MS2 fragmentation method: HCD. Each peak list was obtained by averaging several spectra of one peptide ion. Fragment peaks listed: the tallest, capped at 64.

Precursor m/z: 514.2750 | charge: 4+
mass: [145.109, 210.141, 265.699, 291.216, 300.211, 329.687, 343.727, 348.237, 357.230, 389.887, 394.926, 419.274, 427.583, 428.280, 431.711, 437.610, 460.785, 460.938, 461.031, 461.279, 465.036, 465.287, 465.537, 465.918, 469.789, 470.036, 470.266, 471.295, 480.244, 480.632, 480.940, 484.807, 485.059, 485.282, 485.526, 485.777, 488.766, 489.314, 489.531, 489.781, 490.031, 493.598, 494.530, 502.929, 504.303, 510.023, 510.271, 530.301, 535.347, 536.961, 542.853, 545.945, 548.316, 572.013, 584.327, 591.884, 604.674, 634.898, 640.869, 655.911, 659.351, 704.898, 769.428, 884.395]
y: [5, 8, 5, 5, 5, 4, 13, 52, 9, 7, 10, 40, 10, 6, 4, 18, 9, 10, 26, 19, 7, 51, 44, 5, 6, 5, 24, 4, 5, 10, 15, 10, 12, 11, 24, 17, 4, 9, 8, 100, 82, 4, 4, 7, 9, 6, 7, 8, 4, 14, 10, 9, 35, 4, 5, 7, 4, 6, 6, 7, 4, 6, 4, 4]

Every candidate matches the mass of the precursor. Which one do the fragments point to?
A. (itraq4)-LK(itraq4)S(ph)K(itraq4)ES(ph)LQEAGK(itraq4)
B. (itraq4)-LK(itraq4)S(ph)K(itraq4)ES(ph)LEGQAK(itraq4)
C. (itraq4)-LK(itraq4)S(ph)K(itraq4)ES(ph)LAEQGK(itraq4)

The answer is A, (itraq4)-LK(itraq4)S(ph)K(itraq4)ES(ph)LQEAGK(itraq4). A count of matched b and y ions gives 8 for A, 3 for B and 4 for C.

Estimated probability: 0.99
Peak assignments: 291.216 = y1, 348.237 = y2, 419.274 = y3, 210.141 = y3^2+, 548.316 = y4, 265.699 = b2^2+, 502.929 = b8^3+, 545.945 = b9^3+, 530.301 = y4-H2O, 659.351 = y5-NH3, 329.687 = y5-H2O^2+, 300.211 = b3-H3PO4^2+, 584.327 = b6-H3PO4^2+, 640.869 = b7-H3PO4^2+, 704.898 = b8-H3PO4^2+, 769.428 = b9-H3PO4^2+, 489.781 = parent-H3PO4^4+, 510.023 = parent-NH3^4+, 145.109 = whole tag, 490.031 = parent-H3PO4^4+ isotope, 510.271 = parent-NH3^4+ isotope